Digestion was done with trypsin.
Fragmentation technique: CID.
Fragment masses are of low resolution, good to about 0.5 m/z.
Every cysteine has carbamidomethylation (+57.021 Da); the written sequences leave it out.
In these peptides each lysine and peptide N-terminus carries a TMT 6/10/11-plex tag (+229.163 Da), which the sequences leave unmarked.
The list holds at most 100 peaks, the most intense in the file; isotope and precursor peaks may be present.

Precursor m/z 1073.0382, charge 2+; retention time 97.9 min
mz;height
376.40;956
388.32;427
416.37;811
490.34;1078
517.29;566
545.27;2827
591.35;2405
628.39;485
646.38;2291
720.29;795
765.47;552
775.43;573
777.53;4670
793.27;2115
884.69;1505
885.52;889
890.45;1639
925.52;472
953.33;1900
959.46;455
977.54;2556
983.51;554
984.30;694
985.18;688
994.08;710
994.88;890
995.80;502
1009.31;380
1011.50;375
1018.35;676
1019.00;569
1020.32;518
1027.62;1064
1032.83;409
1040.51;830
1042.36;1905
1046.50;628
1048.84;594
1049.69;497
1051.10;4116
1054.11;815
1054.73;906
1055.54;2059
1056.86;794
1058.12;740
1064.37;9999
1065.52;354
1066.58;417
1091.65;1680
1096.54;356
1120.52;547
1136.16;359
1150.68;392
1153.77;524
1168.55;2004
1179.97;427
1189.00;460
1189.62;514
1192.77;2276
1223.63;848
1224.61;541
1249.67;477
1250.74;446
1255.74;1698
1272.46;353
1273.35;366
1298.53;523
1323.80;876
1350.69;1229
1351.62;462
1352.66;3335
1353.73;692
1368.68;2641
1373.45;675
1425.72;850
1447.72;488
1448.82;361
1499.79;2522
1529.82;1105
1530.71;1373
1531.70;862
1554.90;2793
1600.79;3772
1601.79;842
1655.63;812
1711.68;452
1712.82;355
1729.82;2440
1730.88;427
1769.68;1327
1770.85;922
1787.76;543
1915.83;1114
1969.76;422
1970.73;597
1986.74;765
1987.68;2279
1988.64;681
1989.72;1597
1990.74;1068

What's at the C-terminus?
Lysine, K.

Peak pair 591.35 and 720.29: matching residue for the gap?
The gap is 128.94, which matches glutamate (E), residue mass 129.04.

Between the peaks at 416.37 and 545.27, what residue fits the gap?
The gap amounts to 128.90; the matching residue is glutamate (E) at residue mass 129.04.

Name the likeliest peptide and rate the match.
WETFCTNSLGETNK
Estimated confidence: high, 99%

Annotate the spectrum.
y1 376.40
a1 388.32
b1 416.37
y2 490.34
a2 517.29
b2 545.27
y3 591.35
b3-H2O 628.39
b3 646.38
y4 720.29
a4 765.47
b4-H2O 775.43
y5 777.53
y6 890.45
a5 925.52
b5 953.33
y7-H2O 959.46
y7 977.54
prec-H2O 2+ 1064.37
y8 1091.65
b7-H2O 1150.68
b7 1168.55
y9 1192.77
b9-H2O 1350.69
y10 1352.66
y10 13C 1353.73
b9 1368.68
b10 1425.72
y11 1499.79
y12 1600.79
y12 13C 1601.79
b12 1655.63
y13 1729.82
y13 13C 1730.88
b13 1769.68
b13 13C 1770.85

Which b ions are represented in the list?
b1, b2, b3, b5, b7, b9, b10, b12 and b13.

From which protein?
Serine/threonine-protein phosphatase 6 regulatory subunit 3 (Ppp6r3, Q922D4), residues 496 to 509.

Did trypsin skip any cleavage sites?
Zero missed sites.